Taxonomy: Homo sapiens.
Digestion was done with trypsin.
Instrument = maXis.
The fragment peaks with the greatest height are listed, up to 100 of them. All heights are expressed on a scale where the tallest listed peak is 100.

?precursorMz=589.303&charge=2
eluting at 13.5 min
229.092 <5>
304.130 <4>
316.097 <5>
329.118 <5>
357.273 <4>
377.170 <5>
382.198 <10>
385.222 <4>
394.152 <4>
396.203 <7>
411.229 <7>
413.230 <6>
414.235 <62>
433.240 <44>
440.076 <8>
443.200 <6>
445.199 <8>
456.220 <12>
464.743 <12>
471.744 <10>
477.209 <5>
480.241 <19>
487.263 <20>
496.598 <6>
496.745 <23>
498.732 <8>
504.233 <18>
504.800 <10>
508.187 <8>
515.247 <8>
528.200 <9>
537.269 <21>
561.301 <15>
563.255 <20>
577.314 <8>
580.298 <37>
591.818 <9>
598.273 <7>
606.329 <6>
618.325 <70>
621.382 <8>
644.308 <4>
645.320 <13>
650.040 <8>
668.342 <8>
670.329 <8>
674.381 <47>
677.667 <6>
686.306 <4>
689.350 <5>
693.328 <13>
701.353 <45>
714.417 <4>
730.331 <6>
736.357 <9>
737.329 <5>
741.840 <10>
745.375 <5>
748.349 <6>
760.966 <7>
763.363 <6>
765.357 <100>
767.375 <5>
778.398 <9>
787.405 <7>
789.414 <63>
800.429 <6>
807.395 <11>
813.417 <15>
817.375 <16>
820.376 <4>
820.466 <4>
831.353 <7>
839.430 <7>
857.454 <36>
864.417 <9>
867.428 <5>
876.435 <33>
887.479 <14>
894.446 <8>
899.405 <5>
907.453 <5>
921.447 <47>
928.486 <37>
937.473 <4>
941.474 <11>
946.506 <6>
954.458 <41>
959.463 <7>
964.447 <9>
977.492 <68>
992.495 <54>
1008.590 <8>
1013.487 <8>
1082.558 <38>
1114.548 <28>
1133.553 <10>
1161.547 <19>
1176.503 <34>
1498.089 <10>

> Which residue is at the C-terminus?
Lysine, written K.

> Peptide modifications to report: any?
No reportable modification.

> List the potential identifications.
1) SLTSDLQAQSK 90%

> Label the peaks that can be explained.
433.240 → y(4)
480.241 → y(9)-H2O²⁺
504.233 → b(5)
537.269 → y(10)-NH3²⁺
561.301 → y(5)
580.298 → parent-H2O²⁺
674.381 → y(6)
745.375 → b(7)
789.414 → y(7)
876.435 → y(8)
977.492 → y(9)
1013.487 → b(10)-H2O

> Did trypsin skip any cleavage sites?
Zero missed sites.